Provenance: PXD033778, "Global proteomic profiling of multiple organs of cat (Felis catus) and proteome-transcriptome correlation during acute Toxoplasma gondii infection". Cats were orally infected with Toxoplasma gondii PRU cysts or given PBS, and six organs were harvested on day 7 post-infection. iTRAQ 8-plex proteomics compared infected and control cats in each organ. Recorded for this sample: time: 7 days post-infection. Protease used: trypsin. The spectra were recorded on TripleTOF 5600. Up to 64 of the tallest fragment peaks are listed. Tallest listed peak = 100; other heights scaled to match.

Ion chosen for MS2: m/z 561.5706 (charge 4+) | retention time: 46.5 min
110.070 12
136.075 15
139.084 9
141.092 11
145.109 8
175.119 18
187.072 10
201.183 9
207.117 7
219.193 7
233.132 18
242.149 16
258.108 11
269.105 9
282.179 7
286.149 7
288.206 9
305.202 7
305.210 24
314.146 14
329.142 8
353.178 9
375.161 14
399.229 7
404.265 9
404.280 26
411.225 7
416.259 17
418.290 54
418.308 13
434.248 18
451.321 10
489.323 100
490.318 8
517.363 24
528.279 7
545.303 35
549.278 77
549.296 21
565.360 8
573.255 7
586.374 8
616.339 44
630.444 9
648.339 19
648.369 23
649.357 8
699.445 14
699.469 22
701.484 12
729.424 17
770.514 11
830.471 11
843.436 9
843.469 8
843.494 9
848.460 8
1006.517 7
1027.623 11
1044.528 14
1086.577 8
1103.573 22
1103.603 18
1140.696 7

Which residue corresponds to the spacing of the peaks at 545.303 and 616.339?
The separation is 71.036, consistent with alanine (A) at residue mass 71.037.

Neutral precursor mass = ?
A neutral mass of 2242.253 Da follows from (m/z − 1.00728) × 4.

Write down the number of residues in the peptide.
The peptide has 18 residues.

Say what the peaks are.
175.119: y1
416.259: y3
545.303: y4
616.339: y5
729.424: y6
843.469: y7
1006.517: y8
1103.573: y9
418.290: b1
699.469: b4
770.514: b5
1027.623: b8
1140.696: b9
286.149: y2-17
399.229: y3-17
528.279: y4-17
1086.577: y9-17
242.149: GAL internal
258.108: AEG internal
282.179: APL internal
329.142: AEGA internal
411.225: PLAE internal
136.075: imm. Y
305.210: tag ion

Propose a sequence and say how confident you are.
  (itraq8)-IAPLAEGALPYNLAELQR, confident

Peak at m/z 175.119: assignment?
For m/z 175.119, the assignment is y1: the last residue (R), charge 1+.